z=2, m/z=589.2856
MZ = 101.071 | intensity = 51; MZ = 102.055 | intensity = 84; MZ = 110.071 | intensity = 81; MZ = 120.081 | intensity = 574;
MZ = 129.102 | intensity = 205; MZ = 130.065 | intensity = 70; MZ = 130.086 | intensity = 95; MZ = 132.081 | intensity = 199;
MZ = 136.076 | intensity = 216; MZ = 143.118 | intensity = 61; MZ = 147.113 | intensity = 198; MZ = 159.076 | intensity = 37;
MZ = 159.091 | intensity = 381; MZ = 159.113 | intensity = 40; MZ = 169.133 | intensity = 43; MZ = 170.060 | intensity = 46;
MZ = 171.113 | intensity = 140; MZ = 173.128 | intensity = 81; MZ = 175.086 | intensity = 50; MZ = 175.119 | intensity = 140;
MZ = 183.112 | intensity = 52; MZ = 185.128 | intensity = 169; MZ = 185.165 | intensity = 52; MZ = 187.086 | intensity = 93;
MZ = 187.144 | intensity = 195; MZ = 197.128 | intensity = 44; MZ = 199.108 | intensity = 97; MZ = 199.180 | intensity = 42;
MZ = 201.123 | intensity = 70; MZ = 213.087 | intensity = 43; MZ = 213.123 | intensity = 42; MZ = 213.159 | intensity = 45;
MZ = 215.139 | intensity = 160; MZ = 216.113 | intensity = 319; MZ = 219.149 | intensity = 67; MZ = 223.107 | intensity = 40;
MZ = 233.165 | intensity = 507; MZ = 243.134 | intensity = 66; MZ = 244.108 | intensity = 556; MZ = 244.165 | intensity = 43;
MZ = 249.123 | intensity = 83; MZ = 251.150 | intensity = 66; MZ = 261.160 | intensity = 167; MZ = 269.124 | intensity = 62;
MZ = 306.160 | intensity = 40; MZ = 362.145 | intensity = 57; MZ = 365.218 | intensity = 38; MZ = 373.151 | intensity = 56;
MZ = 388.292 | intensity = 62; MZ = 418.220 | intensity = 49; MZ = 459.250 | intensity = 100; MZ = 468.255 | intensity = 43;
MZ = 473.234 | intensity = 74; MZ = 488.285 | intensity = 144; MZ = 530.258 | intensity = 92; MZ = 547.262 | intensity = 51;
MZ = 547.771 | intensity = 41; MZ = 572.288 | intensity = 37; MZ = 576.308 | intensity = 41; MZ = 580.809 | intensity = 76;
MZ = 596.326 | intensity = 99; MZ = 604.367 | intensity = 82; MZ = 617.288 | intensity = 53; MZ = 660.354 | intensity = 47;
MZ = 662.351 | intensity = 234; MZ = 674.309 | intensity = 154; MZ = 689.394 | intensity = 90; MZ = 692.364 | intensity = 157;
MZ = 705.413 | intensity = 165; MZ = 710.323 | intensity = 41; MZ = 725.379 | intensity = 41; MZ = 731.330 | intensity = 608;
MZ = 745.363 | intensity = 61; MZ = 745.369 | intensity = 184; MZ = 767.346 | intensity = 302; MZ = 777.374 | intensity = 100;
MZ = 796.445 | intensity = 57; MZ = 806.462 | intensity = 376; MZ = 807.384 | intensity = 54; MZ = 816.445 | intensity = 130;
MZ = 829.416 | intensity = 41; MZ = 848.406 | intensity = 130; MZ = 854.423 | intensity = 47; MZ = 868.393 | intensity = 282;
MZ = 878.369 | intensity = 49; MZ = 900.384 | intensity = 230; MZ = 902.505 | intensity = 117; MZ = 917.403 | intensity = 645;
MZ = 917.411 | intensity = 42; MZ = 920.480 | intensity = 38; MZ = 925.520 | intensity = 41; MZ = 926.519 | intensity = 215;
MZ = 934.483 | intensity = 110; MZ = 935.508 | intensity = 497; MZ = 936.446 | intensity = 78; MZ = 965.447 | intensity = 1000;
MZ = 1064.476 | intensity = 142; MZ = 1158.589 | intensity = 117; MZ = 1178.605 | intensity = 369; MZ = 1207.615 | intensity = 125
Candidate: IFWGGSGPNDK
Match confidence: almost certain, 99%
Formula: C54H76N14O16
Explained intensity: 25%
Cleavages seen: 8 of 10
Measured neutral mass: 1176.557 Da
Peaks accounted for: 731.330 -> y(8), 120.081 -> F immonium, 233.165 -> a(2), 159.091 -> W immonium, 900.384 -> y(9)-NH3, 129.102 -> y(1)-H2O, 147.113 -> y(1), 261.160 -> b(2), 674.309 -> y(7), 1064.476 -> y(10), 130.086 -> y(1)-NH3, 530.258 -> y(5), 473.234 -> y(4), 269.124 -> internal GPN, 617.288 -> y(6), 917.411 -> y(9)

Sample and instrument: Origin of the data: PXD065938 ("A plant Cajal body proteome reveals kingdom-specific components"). Derived from Nicotiana benthamiana. Digestion protease: trypsin. Fragment peaks have been charge-reduced to 1+ wherever their charge could be determined.